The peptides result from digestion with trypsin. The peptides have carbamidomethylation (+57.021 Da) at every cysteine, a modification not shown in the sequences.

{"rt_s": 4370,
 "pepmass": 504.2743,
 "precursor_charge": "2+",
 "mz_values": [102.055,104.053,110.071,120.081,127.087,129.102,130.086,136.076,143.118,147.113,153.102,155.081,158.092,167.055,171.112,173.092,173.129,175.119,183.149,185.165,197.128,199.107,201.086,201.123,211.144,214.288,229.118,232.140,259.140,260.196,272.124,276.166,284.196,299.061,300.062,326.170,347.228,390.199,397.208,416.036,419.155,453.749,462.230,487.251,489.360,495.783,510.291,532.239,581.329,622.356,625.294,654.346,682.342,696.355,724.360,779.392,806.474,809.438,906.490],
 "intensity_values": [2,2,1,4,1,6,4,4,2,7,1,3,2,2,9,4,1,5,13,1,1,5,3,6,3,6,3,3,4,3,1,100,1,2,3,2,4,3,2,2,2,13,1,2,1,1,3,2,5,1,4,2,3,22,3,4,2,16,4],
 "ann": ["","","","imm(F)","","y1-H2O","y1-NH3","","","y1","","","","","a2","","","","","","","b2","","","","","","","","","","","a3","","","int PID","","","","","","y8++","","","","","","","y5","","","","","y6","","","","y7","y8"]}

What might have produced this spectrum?
TPIDSTVFK - secure

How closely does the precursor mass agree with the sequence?
m/z calculated: 504.2740. Resulting error: +0.5 ppm.

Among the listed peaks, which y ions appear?
y1, y5, y6, y7 and y8.

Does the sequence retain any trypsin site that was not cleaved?
Zero missed sites.